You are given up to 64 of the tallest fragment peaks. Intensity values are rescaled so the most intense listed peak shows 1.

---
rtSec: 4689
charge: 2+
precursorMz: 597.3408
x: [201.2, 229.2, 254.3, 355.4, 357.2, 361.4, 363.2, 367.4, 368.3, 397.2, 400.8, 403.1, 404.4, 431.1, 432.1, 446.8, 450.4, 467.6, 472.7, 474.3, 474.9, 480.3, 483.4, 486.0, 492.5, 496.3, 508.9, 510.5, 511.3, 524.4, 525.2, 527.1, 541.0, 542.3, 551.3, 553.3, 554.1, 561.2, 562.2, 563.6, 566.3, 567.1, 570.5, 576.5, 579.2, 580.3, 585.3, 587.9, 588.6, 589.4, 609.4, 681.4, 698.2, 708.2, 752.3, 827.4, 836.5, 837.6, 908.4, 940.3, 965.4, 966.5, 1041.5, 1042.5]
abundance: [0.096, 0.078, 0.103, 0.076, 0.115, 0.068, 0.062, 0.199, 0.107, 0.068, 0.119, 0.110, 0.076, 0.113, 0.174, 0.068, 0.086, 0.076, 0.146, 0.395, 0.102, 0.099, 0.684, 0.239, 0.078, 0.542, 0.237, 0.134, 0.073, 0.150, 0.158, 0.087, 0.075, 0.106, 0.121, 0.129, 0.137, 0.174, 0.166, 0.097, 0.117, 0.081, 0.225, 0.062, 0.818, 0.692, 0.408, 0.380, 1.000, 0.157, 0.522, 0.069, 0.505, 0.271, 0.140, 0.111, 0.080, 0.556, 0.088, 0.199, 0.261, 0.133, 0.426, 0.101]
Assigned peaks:
m/z 201.2: a(2)
m/z 229.2: b(2)
m/z 254.3: y(2)
m/z 357.2: b(3)
m/z 367.4: y(3)
m/z 483.4: y(8) 2+
m/z 486.0: b(4)
m/z 496.3: y(4)
m/z 585.3: b(5)
m/z 588.6: parent-H2O 2+
m/z 609.4: y(5)
m/z 681.4: b(6)-NH3
m/z 698.2: b(6)
m/z 708.2: y(6)
m/z 827.4: b(7)
m/z 837.6: y(7)
m/z 940.3: b(8)
m/z 965.4: y(8)
m/z 966.5: y(8) M+1
m/z 1041.5: b(9)
m/z 1042.5: b(9) M+1
Suggested sequence: DLQEVIELTK[+6.0201]
Confidence in the match: very strong, 99%
Mods: a heavy SILAC label on K10 | Elemental formula: C46[13C]6H90N12O19 | Monoisotopic mass: 1192.6646 Da | Mass error: +2.0 ppm | Cleavages seen: 8 of 9 | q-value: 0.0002 | Taxon: Mus musculus | Measured neutral mass: 1192.667 Da

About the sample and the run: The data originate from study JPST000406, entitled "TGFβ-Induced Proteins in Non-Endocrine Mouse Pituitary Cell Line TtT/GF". The sample under study is from Mus musculus. Recorded for this sample: strain: TtT/GF; material: cultured cells; silac mix: vehicle (light) and SB431542 TGFβ receptor I inhibitor (heavy); fraction: fraction 1. enzyme=trypsin. Measurements were performed with LTQ Orbitrap as the instrument. Fragment m/z values are accurate only to about 0.5.